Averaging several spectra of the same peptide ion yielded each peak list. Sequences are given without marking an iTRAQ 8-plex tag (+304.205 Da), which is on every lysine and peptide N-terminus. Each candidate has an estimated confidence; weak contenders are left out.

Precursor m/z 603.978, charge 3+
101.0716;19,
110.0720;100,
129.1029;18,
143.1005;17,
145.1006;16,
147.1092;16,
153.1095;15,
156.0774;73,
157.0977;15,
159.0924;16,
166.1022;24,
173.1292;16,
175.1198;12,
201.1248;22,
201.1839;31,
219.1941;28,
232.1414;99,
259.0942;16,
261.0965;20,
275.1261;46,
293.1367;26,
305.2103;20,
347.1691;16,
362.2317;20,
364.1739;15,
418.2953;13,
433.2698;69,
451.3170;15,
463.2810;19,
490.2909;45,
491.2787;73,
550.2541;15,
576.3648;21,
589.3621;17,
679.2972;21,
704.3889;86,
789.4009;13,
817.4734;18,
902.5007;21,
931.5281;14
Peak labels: 156.0774: y1 +H | 293.1367: y2 +H | 364.1739: y3 +A | 550.2541: y4 +W | 679.2972: y5 +E | 433.2698: b1 +Q | 490.2909: b2 +G | 589.3621: b3 +V | 704.3889: b4 +D | 817.4734: b5 +L | 275.1261: y2-H2O | 129.1029: int. GV-CO | 157.0977: int. GV | 173.1292: int. SI-CO | 201.1248: int. SI | 101.0716: imm Q | 110.0720: imm H | 159.0924: imm W | 305.2103: cleaved tag
Match: QGVDLNSIEWAHH
Match probability: 99%
Modifications: only the fixed ones | Elemental formula: C73[13C]7H120N23[15N]O24 | Intensity explained: 56% | Backbone bonds with an ion: 10 of 12 | From protein: Cysteine desulfurase IscS (iscS, P0A6B7) | Location: 392-404

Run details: The sample originates from Escherichia coli. The fragmentation method was HCD.